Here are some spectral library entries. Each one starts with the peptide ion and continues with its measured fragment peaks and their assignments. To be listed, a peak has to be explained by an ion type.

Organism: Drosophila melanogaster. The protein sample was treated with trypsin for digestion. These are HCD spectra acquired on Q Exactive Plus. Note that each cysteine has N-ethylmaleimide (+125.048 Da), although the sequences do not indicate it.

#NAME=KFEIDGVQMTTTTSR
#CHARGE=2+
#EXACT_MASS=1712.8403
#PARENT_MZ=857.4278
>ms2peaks
MZ=120.081|INT=22 [imm. F]
MZ=175.119|INT=35 [y1]
MZ=276.170|INT=17 [b2]
MZ=277.118|INT=17 [int. FE]
MZ=363.198|INT=12 [y3]
MZ=387.203|INT=12 [b3-H2O]
MZ=405.214|INT=35 [b3]
MZ=490.302|INT=13 [a4]
MZ=518.296|INT=15 [b4]
MZ=565.294|INT=12 [y5]
MZ=633.324|INT=48 [b5]
MZ=666.340|INT=19 [y6]
MZ=789.413|INT=18 [b7]
MZ=797.384|INT=35 [y7]
MZ=848.424|INT=28 [precursor-H2O++]
MZ=848.920|INT=43 [precursor-NH3++]
MZ=925.441|INT=71 [y8]
MZ=1081.531|INT=100 [y10]
MZ=1196.558|INT=78 [y11]
MZ=1309.645|INT=51 [y12]
MZ=1438.685|INT=49 [y13]
MZ=1585.760|INT=41 [y14]
END
Estimated probability: 99%

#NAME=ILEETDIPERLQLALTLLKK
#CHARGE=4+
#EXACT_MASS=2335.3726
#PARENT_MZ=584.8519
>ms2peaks
MZ=199.181|INT=31 [a2]
MZ=215.139|INT=8 [int. LT]
MZ=217.082|INT=4 [int. TD]
MZ=227.175|INT=14 [b2]
MZ=231.097|INT=5 [int. ET]
MZ=241.082|INT=6 [int. EE-H2O]
MZ=242.186|INT=3 [int. LK]
MZ=243.134|INT=8 [int. LE]
MZ=259.093|INT=5 [int. EE]
MZ=275.208|INT=5 [y2]
MZ=356.218|INT=2 [b3]
MZ=372.177|INT=3 [int. LEE]
MZ=388.292|INT=3 [y3]
MZ=475.167|INT=4 [int. EETD]
MZ=501.376|INT=3 [y4]
MZ=508.328|INT=8 [y13+++]
MZ=602.424|INT=8 [y5]
MZ=624.347|INT=6 [int. PERLQ]
MZ=701.335|INT=7 [b6]
MZ=713.463|INT=3 [y12++]
MZ=715.507|INT=7 [y6]
MZ=737.430|INT=3 [int. PERLQL]
MZ=752.982|INT=4 [y13-H2O++]
MZ=753.478|INT=5 [y13-NH3++]
MZ=761.988|INT=100 [y13++]
MZ=786.545|INT=5 [y7]
MZ=818.530|INT=12 [y14++]
MZ=876.043|INT=10 [y15++]
MZ=899.629|INT=3 [y8]
MZ=926.568|INT=15 [y16++]
MZ=991.088|INT=10 [y17++]
END
Estimated probability: 99%

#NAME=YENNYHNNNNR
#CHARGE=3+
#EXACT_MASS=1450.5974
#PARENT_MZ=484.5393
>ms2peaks
MZ=102.055|INT=5 [imm. E]
MZ=110.072|INT=24 [imm. H]
MZ=136.076|INT=100 [imm. Y]
MZ=175.119|INT=6 [y1]
MZ=229.093|INT=7 [int. NN]
MZ=265.119|INT=19 [a2]
MZ=293.113|INT=7 [b2]
MZ=384.678|INT=7 [y6++]
MZ=466.212|INT=5 [y7++]
MZ=517.248|INT=7 [y4]
MZ=523.232|INT=5 [y8++]
MZ=571.739|INT=10 [y9-NH3++]
MZ=580.253|INT=24 [y9++]
MZ=631.290|INT=15 [y5]
MZ=635.767|INT=10 [y10-H2O++]
MZ=636.265|INT=15 [y10-NH3++]
MZ=644.776|INT=14 [y10++]
MZ=768.351|INT=15 [y6]
END
Estimated probability: 99%

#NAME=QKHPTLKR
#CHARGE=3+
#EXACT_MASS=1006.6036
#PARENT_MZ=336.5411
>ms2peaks
MZ=70.066|INT=100 [imm. P]
MZ=74.061|INT=8 [imm. T]
MZ=84.045|INT=19 [imm. Q-NH3]
MZ=84.081|INT=56 [imm. K-NH3]
MZ=86.097|INT=61 [imm. L/I]
MZ=101.071|INT=25 [a1]
MZ=110.072|INT=35 [imm. H]
MZ=112.087|INT=12 [imm. R-NH3]
MZ=175.119|INT=53 [y1]
MZ=197.129|INT=36 [int. TL-H2O]
MZ=199.108|INT=9 [int. PT]
MZ=215.139|INT=9 [int. TL]
MZ=239.150|INT=8 [b2-H2O]
MZ=240.134|INT=10 [b2-NH3]
MZ=307.703|INT=45 [y5++]
MZ=330.538|INT=26 [precursor-H2O+++]
MZ=330.868|INT=36 [precursor-NH3+++]
MZ=376.233|INT=17 [y6++]
MZ=416.298|INT=10 [y3]
MZ=517.347|INT=13 [y4]
END
Estimated probability: 99%

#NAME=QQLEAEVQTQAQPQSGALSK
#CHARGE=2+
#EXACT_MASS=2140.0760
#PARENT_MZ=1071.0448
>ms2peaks
MZ=234.145|INT=11 [y2]
MZ=239.114|INT=6 [b2-H2O]
MZ=240.097|INT=7 [b2-NH3]
MZ=243.134|INT=7 [int. LE]
MZ=257.125|INT=18 [b2]
MZ=314.171|INT=8 [int. LEA]
MZ=347.229|INT=9 [y3]
MZ=352.198|INT=6 [b3-H2O]
MZ=353.181|INT=14 [b3-NH3]
MZ=370.208|INT=9 [b3]
MZ=475.288|INT=6 [y5]
MZ=482.221|INT=12 [b4-NH3]
MZ=499.252|INT=7 [b4]
MZ=553.263|INT=13 [b5-NH3]
MZ=562.320|INT=14 [y6]
MZ=681.323|INT=7 [b6-H2O]
MZ=682.304|INT=18 [b6-NH3]
MZ=699.329|INT=12 [b6]
MZ=781.375|INT=9 [b7-NH3]
MZ=787.431|INT=100 [y8]
MZ=798.398|INT=9 [b7]
MZ=898.467|INT=9 [y9-NH3]
MZ=915.491|INT=8 [y9]
MZ=986.526|INT=23 [y10]
MZ=1062.039|INT=30 [precursor-H2O++]
MZ=1097.556|INT=7 [y11-NH3]
MZ=1114.585|INT=14 [y11]
MZ=1209.583|INT=6 [b11-NH3]
MZ=1215.635|INT=21 [y12]
MZ=1326.672|INT=13 [y13-NH3]
MZ=1336.649|INT=7 [b12-H2O]
MZ=1343.693|INT=27 [y13]
MZ=1442.764|INT=21 [y14]
MZ=1571.800|INT=10 [y15]
MZ=1642.841|INT=17 [y16]
MZ=1771.883|INT=6 [y17]
MZ=1884.966|INT=6 [y18]
END
Estimated probability: 99%